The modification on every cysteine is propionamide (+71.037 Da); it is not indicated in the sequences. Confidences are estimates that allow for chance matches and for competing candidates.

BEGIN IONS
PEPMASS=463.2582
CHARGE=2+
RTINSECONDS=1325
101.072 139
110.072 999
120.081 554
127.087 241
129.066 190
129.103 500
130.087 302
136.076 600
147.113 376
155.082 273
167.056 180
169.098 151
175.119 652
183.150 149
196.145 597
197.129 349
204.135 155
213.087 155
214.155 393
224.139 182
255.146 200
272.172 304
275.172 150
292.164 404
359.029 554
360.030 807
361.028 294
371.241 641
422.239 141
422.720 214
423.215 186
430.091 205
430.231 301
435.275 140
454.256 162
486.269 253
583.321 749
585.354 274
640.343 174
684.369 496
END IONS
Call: QITPDVPR - 99%
PTMs: none
Matched intensity: 34%
Measured neutral mass: 924.502 Da
Termini: one end was not made by the enzyme
Peak annotations: [(101.072, "a1"), (175.119, "y1"), (214.155, "a2"), (224.139, "b2-H2O"), (255.146, "y2-NH3"), (272.172, "y2"), (292.164, "y5^2"), (371.241, "y3"), (422.239, "b4-H2O"), (454.256, "precursor-H2O^2"), (486.269, "y4"), (583.321, "y5"), (684.369, "y6")]

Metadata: Digestion was done with trypsin. Mass spectrometer: Q Exactive.